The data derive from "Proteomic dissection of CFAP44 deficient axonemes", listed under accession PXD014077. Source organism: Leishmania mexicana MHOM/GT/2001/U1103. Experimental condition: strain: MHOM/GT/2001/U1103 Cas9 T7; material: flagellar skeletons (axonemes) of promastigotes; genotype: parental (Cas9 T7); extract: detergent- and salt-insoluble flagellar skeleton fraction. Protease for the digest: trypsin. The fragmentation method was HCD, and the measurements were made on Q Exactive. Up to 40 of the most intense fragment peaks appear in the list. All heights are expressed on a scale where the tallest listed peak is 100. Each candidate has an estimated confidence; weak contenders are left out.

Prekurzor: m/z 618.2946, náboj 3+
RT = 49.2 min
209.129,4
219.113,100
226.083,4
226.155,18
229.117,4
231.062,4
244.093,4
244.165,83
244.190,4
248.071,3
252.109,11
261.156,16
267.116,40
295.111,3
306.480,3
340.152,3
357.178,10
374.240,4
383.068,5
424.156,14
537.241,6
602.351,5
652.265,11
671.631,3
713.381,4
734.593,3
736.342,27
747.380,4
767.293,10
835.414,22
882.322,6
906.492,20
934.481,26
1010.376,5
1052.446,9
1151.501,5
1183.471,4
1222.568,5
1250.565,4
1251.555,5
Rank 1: HNGDLDDDQLQDLINK [99%]
Modified residues: none
Formula: C76H121N23O31
Matched intensity: 36%
Bonds covered: 11 of 15
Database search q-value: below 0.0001
Stretches of unproven order: H1-N2, G3-D4, L10-Q11, N15-K16
Fragment assignments: y4(2+) at 244.165 | b2 at 252.109 | y2 at 261.156 | int(DQL) at 357.178 | y3 at 374.240 | b4 at 424.156 | b5 at 537.241 | y5 at 602.351 | b6 at 652.265 | y6-NH3 at 713.381 | b7 at 767.293 | b8 at 882.322 | b9 at 1010.376